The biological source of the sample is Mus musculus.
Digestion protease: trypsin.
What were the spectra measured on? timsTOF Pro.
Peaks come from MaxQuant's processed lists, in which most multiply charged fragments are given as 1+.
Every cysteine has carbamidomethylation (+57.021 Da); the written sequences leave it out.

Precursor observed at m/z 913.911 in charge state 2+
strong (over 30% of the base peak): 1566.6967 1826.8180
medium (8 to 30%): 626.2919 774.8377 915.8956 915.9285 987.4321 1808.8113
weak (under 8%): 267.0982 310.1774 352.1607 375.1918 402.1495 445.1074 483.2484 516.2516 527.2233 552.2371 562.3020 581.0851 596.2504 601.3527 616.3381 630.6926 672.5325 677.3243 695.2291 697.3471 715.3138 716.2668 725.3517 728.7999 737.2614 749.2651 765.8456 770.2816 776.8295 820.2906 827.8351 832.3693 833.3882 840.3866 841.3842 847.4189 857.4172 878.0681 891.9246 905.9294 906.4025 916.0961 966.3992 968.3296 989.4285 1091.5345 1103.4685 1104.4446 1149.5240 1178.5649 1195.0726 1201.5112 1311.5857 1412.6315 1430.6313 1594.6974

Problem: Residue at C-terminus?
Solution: Arginine, written R.

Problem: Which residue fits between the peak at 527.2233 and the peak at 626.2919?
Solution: The residue matching the gap of 99.0686 is valine (V), residue mass 99.0684.

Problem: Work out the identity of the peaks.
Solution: [(375.19, "y3 +EAR"), (987.43, "y8"), (1201.51, "y10 +VN[+0.9840]"), (715.31, "y12++ +EV"), (1566.70, "y13 +H"), (832.37, "y14++ +P"), (527.22, "b4"), (626.29, "b5 +V"), (725.35, "b6 +V"), (840.39, "b7 +N[+0.9840]"), (1412.63, "y12-NH3"), (774.84, "y13-H2O++"), (352.16, "int(VN[+0.9840]H)"), (677.32, "int(PHEVVN[+0.9840])")]

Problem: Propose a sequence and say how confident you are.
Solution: YPHEVVN[+0.9840]HLSCDEAR (0.99)

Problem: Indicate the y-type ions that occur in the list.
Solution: y3, y8, y10, y12, y13 and y14.

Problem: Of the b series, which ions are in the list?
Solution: b4, b5, b6 and b7.

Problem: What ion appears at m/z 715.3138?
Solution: That's y12++ at m/z 715.3138, in other words the last 12 residues (EVVNHLSCDEAR), charge 2+.

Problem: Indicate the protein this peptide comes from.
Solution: Sperm acrosome-associated protein 9 (Spaca9, Q7TPM5), residues 117 to 131.